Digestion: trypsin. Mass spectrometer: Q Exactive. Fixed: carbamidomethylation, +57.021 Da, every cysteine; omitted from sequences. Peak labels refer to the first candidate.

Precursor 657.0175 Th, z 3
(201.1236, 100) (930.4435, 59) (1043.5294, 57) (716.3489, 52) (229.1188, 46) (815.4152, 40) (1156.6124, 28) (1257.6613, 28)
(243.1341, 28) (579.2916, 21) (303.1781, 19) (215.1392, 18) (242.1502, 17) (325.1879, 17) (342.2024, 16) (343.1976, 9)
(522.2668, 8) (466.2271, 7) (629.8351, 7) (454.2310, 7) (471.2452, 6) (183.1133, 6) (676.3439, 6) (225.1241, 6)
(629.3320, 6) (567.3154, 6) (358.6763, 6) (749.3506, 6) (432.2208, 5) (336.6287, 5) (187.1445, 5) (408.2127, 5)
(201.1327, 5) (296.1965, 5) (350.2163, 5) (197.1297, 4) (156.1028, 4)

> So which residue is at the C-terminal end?
The residue is arginine (R).

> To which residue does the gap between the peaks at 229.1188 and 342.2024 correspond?
Observed 113.0836, residue mass 113.0841, matched to leucine or isoleucine (L/I).

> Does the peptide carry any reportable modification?
Nope.

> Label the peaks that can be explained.
303.1781 y2
432.2208 y3
579.2916 y4
716.3489 y5
358.6763 y5²⁺
815.4152 y6
408.2127 y6²⁺
930.4435 y7
1043.5294 y8
522.2668 y8²⁺
1156.6124 y9
1257.6613 y10
629.3320 y10²⁺
229.1188 b2
342.2024 b3
471.2452 b4
201.1236 a2
187.1445 int(TL-CO)
197.1297 int(TL-H2O)
215.1392 int(TL)
225.1241 int(LE-H2O)
242.1502 int(LQ)
243.1341 int(LE)
325.1879 int(LQT-H2O)
343.1976 int(LQT)
629.8351 y10²⁺+i

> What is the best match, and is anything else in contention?
DLLELQTLIDVHFEQR - 0.99